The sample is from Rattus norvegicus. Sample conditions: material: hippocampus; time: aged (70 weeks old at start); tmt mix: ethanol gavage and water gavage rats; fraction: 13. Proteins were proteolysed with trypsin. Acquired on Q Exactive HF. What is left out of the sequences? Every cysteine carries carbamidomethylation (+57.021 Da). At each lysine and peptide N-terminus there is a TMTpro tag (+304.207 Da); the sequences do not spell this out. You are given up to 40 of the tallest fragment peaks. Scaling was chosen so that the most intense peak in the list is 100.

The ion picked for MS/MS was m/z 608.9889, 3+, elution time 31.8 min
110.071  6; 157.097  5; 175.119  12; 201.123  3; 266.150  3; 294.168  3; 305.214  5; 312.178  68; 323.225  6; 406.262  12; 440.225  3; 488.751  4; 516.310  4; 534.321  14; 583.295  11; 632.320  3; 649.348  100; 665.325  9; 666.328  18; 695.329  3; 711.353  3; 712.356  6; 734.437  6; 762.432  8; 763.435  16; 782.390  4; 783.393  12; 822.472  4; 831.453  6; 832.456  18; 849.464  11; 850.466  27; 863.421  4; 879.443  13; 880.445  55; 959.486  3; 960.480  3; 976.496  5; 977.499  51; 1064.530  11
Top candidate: TQDISPPAQGVDHR (prob. 0.99)
Modifications: only the fixed ones | Formula: C71[13C]7H126N22[15N]2O26 | Calculated monoisotopic mass: 1823.9451 Da | Precursor error: -0.1 ppm | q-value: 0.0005 | Species: Rattus norvegicus | Observed mass: 1823.945 Da
Ion assignments:
  649.35 b3
  312.18 y2
  534.32 b2
  879.44 y8
  175.12 y1
  406.26 b1
  583.30 y5
  849.46 b5
  762.43 b4
  831.45 b5-H2O
  734.44 a4
  110.07 Imm-H
  157.10 internal GV
  976.50 y9
  305.21 whole tag
  782.39 y7
  488.75 y9++
  516.31 b2-H2O
  711.35 y6
  632.32 b3-NH3
  266.15 internal PPA
  440.23 y8++
  294.17 y2-H2O
  201.12 internal IS